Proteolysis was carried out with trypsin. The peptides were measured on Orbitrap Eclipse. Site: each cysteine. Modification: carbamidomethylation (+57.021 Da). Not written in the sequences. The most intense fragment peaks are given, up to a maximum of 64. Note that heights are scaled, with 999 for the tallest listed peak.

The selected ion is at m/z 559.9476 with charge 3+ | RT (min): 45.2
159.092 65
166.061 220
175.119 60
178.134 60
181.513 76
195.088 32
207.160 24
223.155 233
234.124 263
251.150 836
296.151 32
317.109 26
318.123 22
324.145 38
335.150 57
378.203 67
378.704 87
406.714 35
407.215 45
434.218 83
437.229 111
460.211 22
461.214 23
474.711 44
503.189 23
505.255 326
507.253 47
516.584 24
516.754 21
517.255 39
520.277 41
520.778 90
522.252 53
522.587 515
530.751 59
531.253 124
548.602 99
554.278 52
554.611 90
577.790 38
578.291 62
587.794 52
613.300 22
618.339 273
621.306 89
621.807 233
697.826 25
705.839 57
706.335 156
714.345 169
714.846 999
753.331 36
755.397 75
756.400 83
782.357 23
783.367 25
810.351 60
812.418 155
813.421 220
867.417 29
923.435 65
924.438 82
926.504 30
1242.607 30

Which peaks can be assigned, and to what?
y1 at 175.119, y2 at 335.150, y3 at 434.218, y4 at 505.255, y5 at 618.339, y6 at 755.397, y6++ at 378.203, y7 at 812.418, y7++ at 406.714, y9++ at 520.277, y10++ at 577.790, y11++ at 621.306, y12++ at 714.345, y13+++ at 522.252, b2 at 251.150, b3 at 437.229, b6 at 753.331, b8 at 923.435, b9++ at 530.751, y2-NH3 at 318.123, y12-NH3++ at 705.839, b10-H2O++ at 578.291, a2 at 223.155, internal GH at 195.088, internal HW-CO at 296.151, internal SDN at 317.109, internal HW at 324.145, internal WSDN at 503.189, imm(W) at 159.092

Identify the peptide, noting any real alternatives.
#1 LHWSDNLGHLAVCR (prob. 0.99)